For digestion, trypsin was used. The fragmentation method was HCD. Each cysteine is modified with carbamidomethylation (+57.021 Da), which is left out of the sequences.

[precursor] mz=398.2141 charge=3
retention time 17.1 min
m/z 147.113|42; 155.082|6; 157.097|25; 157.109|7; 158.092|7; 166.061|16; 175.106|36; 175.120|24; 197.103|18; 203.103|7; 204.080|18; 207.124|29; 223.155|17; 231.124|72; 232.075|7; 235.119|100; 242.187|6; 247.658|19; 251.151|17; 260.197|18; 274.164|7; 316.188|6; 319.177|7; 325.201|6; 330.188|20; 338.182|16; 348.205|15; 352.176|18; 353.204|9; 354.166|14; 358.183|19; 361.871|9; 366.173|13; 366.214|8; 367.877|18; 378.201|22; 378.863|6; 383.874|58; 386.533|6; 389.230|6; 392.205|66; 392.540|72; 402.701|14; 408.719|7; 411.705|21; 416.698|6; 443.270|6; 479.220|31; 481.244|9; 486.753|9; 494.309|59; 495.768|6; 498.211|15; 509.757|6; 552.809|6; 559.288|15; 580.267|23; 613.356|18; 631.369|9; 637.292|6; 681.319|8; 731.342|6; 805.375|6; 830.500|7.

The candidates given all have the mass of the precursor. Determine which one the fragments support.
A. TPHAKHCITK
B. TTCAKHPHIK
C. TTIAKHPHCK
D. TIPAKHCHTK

B. Matches (b and y ions) = 2 for A, 9 for B, 4 for C and 1 for D.

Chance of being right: 0.99
Marked peaks:
| m/z | ion |
|---|---|
| 392.540 | parent-NH3+++ |
| 494.309 | y4 |
| 147.113 | y1 |
| 175.106 | a2 |
| 247.658 | y4++ |
| 260.197 | y2 |
| 348.205 | internal PHI |
| 631.369 | y5 |
| 681.319 | b6-H2O |
| 830.500 | y7 |
| 203.103 | b2 |
| 242.187 | y2-H2O |
| 316.188 | y5++ |
| 495.768 | y8++ |